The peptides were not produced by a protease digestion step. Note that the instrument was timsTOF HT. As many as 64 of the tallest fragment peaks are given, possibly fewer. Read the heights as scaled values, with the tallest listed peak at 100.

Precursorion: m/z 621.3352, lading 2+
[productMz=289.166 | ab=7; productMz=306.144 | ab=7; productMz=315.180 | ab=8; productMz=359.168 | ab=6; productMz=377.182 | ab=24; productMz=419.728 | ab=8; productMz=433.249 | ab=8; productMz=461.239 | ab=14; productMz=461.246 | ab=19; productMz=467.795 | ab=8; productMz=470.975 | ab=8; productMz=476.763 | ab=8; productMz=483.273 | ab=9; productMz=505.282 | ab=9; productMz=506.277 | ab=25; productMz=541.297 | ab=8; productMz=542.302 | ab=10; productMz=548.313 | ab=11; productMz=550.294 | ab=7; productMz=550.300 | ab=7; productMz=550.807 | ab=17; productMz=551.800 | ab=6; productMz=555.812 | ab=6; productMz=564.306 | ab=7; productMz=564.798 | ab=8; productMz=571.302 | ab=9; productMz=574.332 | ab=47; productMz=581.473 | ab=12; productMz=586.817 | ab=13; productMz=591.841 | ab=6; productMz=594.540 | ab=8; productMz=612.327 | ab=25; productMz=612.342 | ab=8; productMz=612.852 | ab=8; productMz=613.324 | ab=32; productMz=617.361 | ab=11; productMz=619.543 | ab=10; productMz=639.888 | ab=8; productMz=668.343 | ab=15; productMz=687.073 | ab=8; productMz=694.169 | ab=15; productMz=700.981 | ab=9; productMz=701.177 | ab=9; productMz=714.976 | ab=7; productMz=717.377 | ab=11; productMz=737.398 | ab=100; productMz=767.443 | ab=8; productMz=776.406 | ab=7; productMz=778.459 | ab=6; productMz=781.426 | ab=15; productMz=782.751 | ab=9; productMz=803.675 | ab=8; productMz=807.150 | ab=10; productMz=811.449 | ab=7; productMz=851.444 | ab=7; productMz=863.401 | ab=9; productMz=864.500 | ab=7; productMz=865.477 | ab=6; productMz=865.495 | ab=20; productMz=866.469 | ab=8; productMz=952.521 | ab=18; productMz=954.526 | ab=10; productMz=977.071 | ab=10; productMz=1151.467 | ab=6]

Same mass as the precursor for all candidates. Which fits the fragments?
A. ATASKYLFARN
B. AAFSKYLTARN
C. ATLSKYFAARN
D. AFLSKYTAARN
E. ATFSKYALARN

Which one? B, AAFSKYLTARN.

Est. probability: 99%
Fragment assignments: 289.166 (y2), 306.144 (int AFS), 359.168 (b4-H2O), 377.182 (b4), 433.249 (y7^2+), 461.246 (y4), 476.763 (y8^2+), 505.282 (b5), 541.297 (y9-H2O^2+), 550.300 (y9^2+), 574.332 (y5), 612.327 (prec-H2O^2+), 668.343 (b6), 737.398 (y6), 781.426 (b7), 865.495 (y7), 952.521 (y8)